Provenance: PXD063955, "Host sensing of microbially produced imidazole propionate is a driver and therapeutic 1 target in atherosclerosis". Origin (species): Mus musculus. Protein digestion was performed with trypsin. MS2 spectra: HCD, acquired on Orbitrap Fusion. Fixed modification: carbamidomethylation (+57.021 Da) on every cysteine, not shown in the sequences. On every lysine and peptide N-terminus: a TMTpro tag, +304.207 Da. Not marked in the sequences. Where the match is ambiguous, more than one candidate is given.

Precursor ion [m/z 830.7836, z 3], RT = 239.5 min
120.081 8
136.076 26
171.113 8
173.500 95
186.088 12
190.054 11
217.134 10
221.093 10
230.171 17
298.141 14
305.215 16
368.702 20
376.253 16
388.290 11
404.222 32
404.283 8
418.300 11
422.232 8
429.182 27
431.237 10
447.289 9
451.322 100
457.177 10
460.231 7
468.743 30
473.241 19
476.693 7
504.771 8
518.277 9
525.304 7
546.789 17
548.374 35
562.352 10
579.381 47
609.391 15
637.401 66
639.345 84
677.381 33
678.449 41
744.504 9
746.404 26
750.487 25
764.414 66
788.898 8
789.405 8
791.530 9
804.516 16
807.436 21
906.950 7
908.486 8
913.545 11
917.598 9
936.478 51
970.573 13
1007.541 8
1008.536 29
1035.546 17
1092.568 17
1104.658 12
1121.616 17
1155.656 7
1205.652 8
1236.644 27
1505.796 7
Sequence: AATESPFLDYGENLVQK (high, 99%)
Modified residues: only the fixed ones; Explained intensity: 37%; Bonds covered: 11 of 16; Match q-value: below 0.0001; Protein's organism: Mus musculus; Measured neutral mass: 2489.329 Da
Fragment matches:
120.081 8 immonium F
136.076 26 immonium Y
171.113 8 unassigned
173.500 95 unassigned
186.088 12 unassigned
190.054 11 unassigned
217.134 10 unassigned
221.093 10 unassigned
230.171 17 unassigned
298.141 14 unassigned
305.215 16 intact tag
368.702 20 unassigned
376.253 16 b(1)+
388.290 11 unassigned
404.222 32 unassigned
404.283 8 unassigned
418.300 11 unassigned
422.232 8 unassigned
429.182 27 unassigned
431.237 10 unassigned
447.289 9 b(2)+
451.322 100 y(1)+
457.177 10 unassigned
460.231 7 unassigned
468.743 30 unassigned
473.241 19 internal PFLD
476.693 7 unassigned
504.771 8 unassigned
518.277 9 unassigned
525.304 7 unassigned
546.789 17 unassigned
548.374 35 unassigned
562.352 10 y(2)-NH3+
579.381 47 y(2)+
609.391 15 unassigned
637.401 66 unassigned
639.345 84 unassigned
677.381 33 b(4)+
678.449 41 y(3)+
744.504 9 unassigned
746.404 26 b(5)-H2O+
750.487 25 unassigned
764.414 66 b(5)+
788.898 8 unassigned
789.405 8 unassigned
791.530 9 y(4)+
804.516 16 unassigned
807.436 21 unassigned
906.950 7 unassigned
908.486 8 unassigned
913.545 11 unassigned
917.598 9 unassigned
936.478 51 unassigned
970.573 13 unassigned
1007.541 8 unassigned
1008.536 29 b(7)+
1035.546 17 unassigned
1092.568 17 unassigned
1104.658 12 unassigned
1121.616 17 b(8)+
1155.656 7 unassigned
1205.652 8 unassigned
1236.644 27 b(9)+
1505.796 7 unassigned
Likely co-fragmented peptide: GYNPAEVGLEGQGYLWK/3 at m/z 830.45, with b(2)+ 525.30, y(2)+ 637.40, b(3)+ 639.35, y(3)+ 750.49, b(5)+ 807.44, y(4)+ 913.55, b(6)+ 936.48, y(5)+ 970.57, b(7)+ 1035.55, b(8)+ 1092.57, y(7)+ 1155.66, b(9)+ 1205.65